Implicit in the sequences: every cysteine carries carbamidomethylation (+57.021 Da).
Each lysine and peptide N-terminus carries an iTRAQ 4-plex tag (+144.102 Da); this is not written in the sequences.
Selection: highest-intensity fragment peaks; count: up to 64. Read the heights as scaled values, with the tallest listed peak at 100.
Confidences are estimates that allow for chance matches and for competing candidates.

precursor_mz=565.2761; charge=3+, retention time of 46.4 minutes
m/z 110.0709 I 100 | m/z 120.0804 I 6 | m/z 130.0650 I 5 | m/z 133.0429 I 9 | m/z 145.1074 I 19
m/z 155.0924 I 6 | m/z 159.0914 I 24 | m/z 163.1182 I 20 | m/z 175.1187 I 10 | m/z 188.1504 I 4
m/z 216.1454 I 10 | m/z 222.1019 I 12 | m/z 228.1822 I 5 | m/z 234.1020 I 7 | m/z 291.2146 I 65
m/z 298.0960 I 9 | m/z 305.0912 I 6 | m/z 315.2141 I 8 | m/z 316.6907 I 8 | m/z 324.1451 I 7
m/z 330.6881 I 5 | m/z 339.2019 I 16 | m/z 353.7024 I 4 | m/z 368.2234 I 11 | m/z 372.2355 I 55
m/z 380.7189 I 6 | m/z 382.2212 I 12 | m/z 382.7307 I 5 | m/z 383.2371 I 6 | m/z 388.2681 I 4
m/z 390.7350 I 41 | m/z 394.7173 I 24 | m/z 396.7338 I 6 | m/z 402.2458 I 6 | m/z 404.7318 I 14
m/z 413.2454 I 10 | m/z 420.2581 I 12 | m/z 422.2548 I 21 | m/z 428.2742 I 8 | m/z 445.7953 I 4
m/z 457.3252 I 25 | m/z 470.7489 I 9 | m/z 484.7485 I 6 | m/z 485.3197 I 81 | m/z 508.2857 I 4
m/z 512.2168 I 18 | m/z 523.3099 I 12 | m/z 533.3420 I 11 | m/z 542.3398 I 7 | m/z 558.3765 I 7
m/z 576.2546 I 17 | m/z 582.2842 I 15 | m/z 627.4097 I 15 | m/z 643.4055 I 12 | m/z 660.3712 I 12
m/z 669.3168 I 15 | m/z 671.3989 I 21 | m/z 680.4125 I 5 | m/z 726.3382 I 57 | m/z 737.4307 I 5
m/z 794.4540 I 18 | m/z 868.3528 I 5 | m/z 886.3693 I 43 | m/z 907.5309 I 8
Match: AVGIWHCGSCMK
Match confidence: 99%
Next best: n/a
Modifications: only the fixed ones
Elemental formula: C67[13C]6H116N20[15N]2O18S3
Mass error: -4.6 ppm
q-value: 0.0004
Species: Homo sapiens
Stretches of unproven order: none
Labelled peaks:
* 110.07 = imm(H)
* 133.04 = imm(C(cam))
* 145.11 = cleaved tag
* 159.09 = imm(W)
* 188.15 = a1
* 216.15 = b1
* 291.21 = y1
* 298.10 = HC internal
* 305.09 = CGS internal
* 315.21 = b2
* 324.15 = WH internal
* 372.24 = b3
* 404.73 = b6++
* 422.25 = y2
* 457.33 = a4
* 484.75 = b7++
* 485.32 = b4
* 512.22 = y7++
* 582.28 = y3
* 643.41 = a5
* 669.32 = y4
* 671.40 = b5
* 726.34 = y5
* 868.35 = y6-H2O
* 886.37 = y6

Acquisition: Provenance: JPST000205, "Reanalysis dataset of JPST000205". Taxon: Homo sapiens. Quantitative proteomics comparing a metastatic clone of the colorectal cancer cell line HCT116 with its non-metastatic parent clone. Samples were iTRAQ 4-plex labelled (metastatic: 116/117. iTRAQ 4-plex labelled peptides from HCT116 clones, SCX fractionation, reversed-phase LC-MS/MS on LTQ Orbitrap Velos with HCD (and CID) fragmentation. Sample conditions: strain: HCT116; material: cells; health: colorectal cancer; itraq mix: metastatic clone (116, 117) vs non-metastatic parent clone (114, 115). Protease: trypsin. Spectrometer: LTQ Orbitrap Velos.